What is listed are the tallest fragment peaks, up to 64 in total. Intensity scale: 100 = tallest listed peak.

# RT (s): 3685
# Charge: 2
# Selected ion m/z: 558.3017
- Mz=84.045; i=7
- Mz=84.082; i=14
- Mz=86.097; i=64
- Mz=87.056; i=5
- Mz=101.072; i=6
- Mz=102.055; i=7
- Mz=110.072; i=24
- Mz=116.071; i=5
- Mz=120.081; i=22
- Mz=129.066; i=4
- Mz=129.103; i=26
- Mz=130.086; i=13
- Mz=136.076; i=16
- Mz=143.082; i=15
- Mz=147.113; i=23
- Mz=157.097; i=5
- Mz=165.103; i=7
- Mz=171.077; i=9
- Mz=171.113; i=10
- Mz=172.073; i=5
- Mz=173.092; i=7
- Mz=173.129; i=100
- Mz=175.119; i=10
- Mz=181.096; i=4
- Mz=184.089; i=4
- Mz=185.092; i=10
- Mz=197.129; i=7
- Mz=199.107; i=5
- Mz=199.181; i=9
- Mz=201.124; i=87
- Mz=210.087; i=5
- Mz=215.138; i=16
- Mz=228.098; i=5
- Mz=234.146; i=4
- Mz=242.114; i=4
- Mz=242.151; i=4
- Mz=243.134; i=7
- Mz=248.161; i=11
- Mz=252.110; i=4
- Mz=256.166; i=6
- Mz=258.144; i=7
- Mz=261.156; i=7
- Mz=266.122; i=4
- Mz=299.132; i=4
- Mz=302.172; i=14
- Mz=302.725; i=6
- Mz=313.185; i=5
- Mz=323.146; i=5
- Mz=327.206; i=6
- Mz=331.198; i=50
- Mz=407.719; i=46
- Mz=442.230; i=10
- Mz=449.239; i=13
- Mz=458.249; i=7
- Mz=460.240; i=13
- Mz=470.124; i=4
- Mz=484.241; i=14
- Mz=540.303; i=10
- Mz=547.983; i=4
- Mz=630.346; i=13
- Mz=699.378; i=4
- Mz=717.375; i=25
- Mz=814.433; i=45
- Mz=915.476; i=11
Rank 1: SLTPSGIEPSK
Posterior probability: 0.99
Elemental formula: C48H82N12O18
Backbone bonds with an ion: 8 of 10
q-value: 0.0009
Protein match: ABC transporter ced-7 (ced-7, P34358)
Position in protein: 995-1005
Species: Caenorhabditis elegans
Ions assigned: 147.113 y1, 234.146 y2, 331.198 y3, 460.240 y4, 630.346 y6, 717.375 y7, 814.433 y8, 407.719 y8^2, 915.476 y9, 458.249 y9^2, 201.124 b2, 302.172 b3, 129.103 y1-H2O, 130.086 y1-NH3, 313.185 y3-H2O, 442.230 y4-H2O, 449.239 y9-H2O^2, 173.129 a2, 157.097 int(PS-CO), 171.113 int(GI), 181.096 int(TP-H2O), 185.092 int(PS), 197.129 int(LT-H2O), 199.107 int(TP), 215.138 int(LT), 242.114 int(PSG), 243.134 int(IE), 258.144 int(SGI), 484.241 int(PSGIE), 84.045 imm(E-H2O), 84.082 imm(K-NH3), 86.097 imm(L/I), 102.055 imm(E)

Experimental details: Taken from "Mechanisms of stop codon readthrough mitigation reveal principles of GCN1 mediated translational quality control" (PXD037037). Species listed for the study: Caenorhabditis elegans and Homo sapiens. The enzyme used for digestion was trypsin. Instrument: Q Exactive HF, HCD.